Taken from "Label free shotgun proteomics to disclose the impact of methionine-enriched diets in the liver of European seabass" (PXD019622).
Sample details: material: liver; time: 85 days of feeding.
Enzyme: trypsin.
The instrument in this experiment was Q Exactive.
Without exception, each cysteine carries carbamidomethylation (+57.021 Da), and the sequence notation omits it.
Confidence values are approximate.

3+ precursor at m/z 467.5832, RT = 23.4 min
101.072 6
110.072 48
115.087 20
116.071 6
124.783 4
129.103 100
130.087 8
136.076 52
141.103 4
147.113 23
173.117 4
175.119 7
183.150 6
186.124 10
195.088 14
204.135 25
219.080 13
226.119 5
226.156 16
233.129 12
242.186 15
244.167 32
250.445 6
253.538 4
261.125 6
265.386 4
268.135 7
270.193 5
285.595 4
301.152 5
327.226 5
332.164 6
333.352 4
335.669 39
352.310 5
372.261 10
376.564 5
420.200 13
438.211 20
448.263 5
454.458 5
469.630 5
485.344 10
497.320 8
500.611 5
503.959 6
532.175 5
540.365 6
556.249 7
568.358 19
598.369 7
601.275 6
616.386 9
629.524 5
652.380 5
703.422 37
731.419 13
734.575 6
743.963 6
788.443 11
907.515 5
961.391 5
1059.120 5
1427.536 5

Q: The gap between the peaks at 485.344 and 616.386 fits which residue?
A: The peaks are 131.042 apart, matching methionine (M) with residue mass 131.040.

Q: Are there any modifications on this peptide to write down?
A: No, none.

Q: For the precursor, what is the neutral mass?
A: The neutral mass is 1399.728 Da, from (m/z − 1.00728) × 3.

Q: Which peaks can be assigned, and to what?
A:
y_1 147.11
y_2 244.17
y_3 372.26
y_4 485.34
y_5 616.39
y_6 703.42
b_2 195.09
b_4 438.21
b_5²⁺ 268.14
y_1-H2O 129.10
y_1-NH3 130.09
y_2-H2O 226.16
b_4-H2O 420.20
GKD internal 301.15
SML internal 332.16
immonium H 110.07
immonium Y 136.08

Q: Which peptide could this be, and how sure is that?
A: HGKDPYSMLKPK (99%)

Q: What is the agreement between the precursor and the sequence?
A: Compared with the calculated m/z (467.5833), the error amounts to -0.3 ppm.

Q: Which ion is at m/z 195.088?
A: It is b_2 at m/z 195.088: the first 2 residues (HG), charge 1+.

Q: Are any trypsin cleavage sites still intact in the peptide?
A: 1, C-terminal to K3.